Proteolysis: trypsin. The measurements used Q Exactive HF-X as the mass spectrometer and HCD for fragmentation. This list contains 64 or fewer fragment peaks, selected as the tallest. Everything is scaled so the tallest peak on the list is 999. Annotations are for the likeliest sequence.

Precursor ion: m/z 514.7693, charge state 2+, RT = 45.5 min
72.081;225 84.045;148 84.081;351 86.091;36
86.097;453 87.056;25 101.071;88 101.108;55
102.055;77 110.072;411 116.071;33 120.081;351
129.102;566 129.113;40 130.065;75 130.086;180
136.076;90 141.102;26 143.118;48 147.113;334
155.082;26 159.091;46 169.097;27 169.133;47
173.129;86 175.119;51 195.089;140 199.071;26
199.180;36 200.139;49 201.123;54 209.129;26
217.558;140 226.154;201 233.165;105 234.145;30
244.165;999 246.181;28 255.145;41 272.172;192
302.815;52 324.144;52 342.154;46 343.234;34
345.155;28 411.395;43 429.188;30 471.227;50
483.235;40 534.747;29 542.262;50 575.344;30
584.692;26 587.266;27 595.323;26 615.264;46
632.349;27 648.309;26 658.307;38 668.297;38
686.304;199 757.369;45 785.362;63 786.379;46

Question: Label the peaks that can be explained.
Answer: 147.11 = y1 | 244.17 = y2 | 343.23 = y3 | 195.09 = b2 | 342.15 = b3 | 429.19 = b4 | 615.26 = b5 | 686.30 = b6 | 129.10 = y1-18 | 130.09 = y1-17 | 226.15 = y2-18 | 324.14 = b3-18 | 668.30 = b6-18 | 658.31 = a6 | 345.16 = SWA internal | 72.08 = immonium V | 84.08 = immonium K-17 | 101.11 = immonium K | 110.07 = immonium H | 120.08 = immonium F | 159.09 = immonium W

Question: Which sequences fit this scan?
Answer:
#1 HGFSWAVPK, 99%

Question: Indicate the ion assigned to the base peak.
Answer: You are looking at y2 at m/z 244.165, which corresponds to the last 2 residues (PK), charge 1+.

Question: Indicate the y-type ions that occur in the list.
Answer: y1, y2 and y3.

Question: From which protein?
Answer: Rho GTPase-activating protein 7 (Dlc1, Q9R0Z9), residues 616 to 624.

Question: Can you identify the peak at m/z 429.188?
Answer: The ion at m/z 429.188 is b4, corresponding to the first 4 residues (HGFS), charge 1+.